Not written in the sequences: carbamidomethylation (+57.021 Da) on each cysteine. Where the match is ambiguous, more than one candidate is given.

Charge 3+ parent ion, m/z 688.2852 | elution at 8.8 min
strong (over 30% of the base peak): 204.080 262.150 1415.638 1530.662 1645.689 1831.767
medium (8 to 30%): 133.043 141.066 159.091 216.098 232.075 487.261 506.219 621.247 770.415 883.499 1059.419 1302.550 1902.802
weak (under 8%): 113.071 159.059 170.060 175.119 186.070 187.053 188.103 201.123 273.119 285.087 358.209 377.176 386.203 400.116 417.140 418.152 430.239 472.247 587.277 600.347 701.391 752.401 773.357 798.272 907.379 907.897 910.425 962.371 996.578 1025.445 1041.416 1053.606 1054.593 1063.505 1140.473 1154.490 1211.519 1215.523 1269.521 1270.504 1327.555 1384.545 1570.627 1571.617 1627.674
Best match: CAWDDLSRPPEDDEDSR (99%)
Monoisotopic mass: 2061.8334 Da; Error: +0.2 ppm; Share of listed intensity explained: 74%; Neutral mass: 2061.834 Da; Order not shown by the fragments: P10-D12
Fragment matches: 133.043 -> a1, 159.091 -> W immonium, 175.119 -> y1, 201.123 -> int. LS, 204.080 -> a2, 232.075 -> b2, 262.150 -> y2, 377.176 -> y3, 417.140 -> int. WDD, 418.152 -> b3, 472.247 -> int. DLSR, 506.219 -> y4, 621.247 -> y5, 907.379 -> y15-18^2, 962.371 -> y8, 1041.416 -> y9-18, 1059.419 -> y9, 1215.523 -> y10, 1302.550 -> y11, 1415.638 -> y12, 1530.662 -> y13, 1627.674 -> y14-18, 1645.689 -> y14, 1831.767 -> y15, 1902.802 -> y16

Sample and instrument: Proteolytic enzyme: trypsin. Instrument used: Orbitrap Fusion Lumos.